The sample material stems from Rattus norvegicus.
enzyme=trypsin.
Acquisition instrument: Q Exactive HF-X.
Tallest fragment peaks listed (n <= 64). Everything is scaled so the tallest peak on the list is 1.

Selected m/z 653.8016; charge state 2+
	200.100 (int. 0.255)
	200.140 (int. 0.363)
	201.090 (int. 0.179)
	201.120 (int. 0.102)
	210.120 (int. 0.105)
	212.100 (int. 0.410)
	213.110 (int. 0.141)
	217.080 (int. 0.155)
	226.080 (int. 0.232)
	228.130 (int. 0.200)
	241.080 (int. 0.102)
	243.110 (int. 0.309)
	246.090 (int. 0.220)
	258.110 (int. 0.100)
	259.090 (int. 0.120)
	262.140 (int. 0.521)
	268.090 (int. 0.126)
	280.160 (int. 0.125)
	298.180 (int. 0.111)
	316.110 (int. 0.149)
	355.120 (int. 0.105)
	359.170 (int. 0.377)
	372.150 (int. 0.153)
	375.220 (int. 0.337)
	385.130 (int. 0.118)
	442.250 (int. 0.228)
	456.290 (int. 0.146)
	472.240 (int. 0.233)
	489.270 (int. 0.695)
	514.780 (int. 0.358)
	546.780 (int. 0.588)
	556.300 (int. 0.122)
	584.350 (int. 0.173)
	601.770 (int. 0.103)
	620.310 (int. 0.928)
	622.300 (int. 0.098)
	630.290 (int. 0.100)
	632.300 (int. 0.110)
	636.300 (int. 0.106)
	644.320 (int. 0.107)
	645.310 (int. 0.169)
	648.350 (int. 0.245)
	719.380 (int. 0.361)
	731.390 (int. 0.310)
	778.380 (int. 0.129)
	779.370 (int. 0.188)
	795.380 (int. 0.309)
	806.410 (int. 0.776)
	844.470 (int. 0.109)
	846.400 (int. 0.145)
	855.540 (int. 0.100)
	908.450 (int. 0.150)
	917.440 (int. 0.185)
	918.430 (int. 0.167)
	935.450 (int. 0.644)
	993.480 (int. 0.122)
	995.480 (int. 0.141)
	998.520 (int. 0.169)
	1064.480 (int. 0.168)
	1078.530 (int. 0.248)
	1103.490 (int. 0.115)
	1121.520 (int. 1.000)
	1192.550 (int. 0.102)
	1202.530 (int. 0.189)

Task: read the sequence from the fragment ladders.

The precursor sits at m/z 653.8016 with charge 2+, so the neutral mass is 1305.589 Da.

Start at 19.018 (water plus a proton) and follow the y series from the C-terminus:
y2 262.140: +243.122 = a mass that would fit D + K, or R + S
y3 375.220: +113.080 = L/I
y4 489.270: +114.050 = N
y5 620.310: +131.040 = M
y6 719.380: +99.070 = V
y7 806.410: +87.030 = S
y8 935.450: +129.040 = E
y9 1064.480: +129.030 = E
y10 1121.520: +57.040 = G
y11 1192.550: +71.030 = A
Taking the last y ion from MH+ leaves 114.05 = N

Beginning at a proton (1.007), read the b ions from the N-terminus:
b ion 243.110: +242.103 = a mass that would fit N + Q
b ion 372.150: +129.040 = E

That gives NAGEESVMNL<gap 243.122>; these steps do not settle the rest. Read L as L or I.

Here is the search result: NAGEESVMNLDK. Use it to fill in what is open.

The gap of 243.122 is DK, calculated 243.122.
Calculated mass 1305.587 Da; observed 1305.589 Da.

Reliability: high
Marked peaks: [(262.140, "y2"), (375.220, "y3"), (489.270, "y4"), (620.310, "y5"), (719.380, "y6"), (806.410, "y7"), (935.450, "y8"), (1064.480, "y9"), (1121.520, "y10"), (1192.550, "y11"), (243.110, "b3"), (372.150, "b4"), (472.240, "y4-NH3"), (917.440, "y8-H2O"), (918.430, "y8-NH3"), (1103.490, "y10-H2O"), (226.080, "b3-NH3"), (355.120, "b4-NH3"), (246.090, "internal MN"), (258.110, "internal AGE")]